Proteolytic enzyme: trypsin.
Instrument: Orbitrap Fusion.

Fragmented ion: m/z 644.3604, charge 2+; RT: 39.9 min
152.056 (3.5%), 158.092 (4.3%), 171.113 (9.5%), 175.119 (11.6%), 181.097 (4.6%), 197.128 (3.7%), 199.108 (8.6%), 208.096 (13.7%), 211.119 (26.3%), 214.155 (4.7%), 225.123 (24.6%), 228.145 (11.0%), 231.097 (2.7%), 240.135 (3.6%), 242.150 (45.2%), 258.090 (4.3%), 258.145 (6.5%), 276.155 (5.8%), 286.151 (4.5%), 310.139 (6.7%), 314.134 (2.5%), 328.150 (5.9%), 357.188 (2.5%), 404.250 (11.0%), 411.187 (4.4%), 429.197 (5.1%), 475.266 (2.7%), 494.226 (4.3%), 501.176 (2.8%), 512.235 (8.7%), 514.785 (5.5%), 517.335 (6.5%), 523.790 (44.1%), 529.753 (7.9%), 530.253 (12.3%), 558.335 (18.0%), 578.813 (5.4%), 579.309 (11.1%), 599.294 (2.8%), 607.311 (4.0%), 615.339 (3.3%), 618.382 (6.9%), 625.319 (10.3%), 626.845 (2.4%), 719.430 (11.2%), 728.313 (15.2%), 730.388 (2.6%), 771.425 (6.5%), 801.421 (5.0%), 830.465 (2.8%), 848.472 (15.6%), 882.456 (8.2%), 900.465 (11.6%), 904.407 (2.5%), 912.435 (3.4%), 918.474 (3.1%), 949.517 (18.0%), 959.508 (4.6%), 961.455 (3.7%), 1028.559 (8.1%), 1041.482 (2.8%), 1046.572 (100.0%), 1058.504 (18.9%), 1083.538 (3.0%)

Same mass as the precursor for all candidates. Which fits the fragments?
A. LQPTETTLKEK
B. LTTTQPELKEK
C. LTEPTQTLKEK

A, peptide LQPTETTLKEK. A count of matched b and y ions gives 11 for A, 3 for B and 4 for C.

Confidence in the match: secure
Explained peaks:
ion	m/z
y2	276.155
y3	404.250
y4	517.335
y5	618.382
y6	719.430
y7	848.472
y8	949.517
y8++	475.266
y9	1046.572
y9++	523.790
b2	242.150
y2-H2O	258.145
y7-H2O	830.465
y9-H2O	1028.559
y9-H2O++	514.785
y10-H2O++	578.813
y10-NH3++	579.309
b2-NH3	225.123
a2	214.155
int. PT-CO	171.113
int. PT-H2O	181.097
int. PT	199.108
int. TE	231.097
int. PTE-H2O	310.139
int. PTE	328.150
int. PTET	429.197
Probably mixed in: ARPC[+57.0215]AGDLAAGAR [z=2] - y1 175.119, b2 228.145, y6 558.335, b7 728.313, y8 730.388, y9 801.421, b9 912.435, y10 961.455, y11 1058.504